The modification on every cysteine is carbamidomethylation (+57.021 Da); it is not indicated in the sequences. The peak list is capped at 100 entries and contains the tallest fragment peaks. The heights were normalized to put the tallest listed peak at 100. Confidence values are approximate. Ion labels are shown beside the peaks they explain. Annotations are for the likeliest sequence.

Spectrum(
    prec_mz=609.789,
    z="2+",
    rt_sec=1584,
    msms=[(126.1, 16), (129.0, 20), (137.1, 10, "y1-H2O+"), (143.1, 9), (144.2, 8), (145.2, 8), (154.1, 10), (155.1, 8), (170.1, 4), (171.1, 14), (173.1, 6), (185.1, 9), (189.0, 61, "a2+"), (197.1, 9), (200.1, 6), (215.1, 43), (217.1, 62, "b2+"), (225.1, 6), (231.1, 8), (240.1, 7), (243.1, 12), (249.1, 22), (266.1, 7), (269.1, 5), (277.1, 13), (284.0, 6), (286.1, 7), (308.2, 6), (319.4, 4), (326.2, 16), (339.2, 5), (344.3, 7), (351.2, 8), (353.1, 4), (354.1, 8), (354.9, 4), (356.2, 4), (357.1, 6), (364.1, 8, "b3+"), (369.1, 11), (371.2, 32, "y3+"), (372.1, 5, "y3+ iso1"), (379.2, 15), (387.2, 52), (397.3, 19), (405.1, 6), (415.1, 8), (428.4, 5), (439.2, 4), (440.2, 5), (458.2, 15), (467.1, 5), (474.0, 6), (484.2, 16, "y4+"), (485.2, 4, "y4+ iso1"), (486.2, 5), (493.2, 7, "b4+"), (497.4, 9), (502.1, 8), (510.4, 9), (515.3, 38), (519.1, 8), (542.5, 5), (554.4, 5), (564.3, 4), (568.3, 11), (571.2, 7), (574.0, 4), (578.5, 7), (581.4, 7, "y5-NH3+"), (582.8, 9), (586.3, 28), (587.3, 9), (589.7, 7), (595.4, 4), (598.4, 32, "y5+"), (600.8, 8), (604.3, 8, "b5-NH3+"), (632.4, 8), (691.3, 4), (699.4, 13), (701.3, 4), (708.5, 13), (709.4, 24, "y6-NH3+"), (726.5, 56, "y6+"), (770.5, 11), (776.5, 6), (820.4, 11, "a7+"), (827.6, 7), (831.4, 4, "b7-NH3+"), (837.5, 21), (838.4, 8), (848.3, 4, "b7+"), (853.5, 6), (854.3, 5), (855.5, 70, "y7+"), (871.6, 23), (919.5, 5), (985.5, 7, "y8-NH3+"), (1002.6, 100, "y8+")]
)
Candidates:
  SEFEQNLSEK(+8.01) (prob. 99%)
Formula: C45[13C]6H79N11[15N]2O21 | Intensity explained: 40% | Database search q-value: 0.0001 | Protein: MICOS complex subunit MIC60 (IMMT, Q16891) | Organism: Homo sapiens | Observed mass: 1217.563 Da | Order taken from the database: S1-E2, S8-K10

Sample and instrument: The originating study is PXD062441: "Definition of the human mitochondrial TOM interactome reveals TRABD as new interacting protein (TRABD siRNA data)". The specimen is from Homo sapiens. Sample conditions: strain: HEK293 Flp-In T-REx; material: whole cell lysate; medium: SILAC DMEM high glucose with 10% dialyzed FBS; time: 72 h after siRNA transfection; silac mix: TRABD siRNA versus non-targeting siRNA. Digestion protease: trypsin. Instrument: Orbitrap Ascend, HCD. Expect fragment mass errors of up to 0.5 m/z.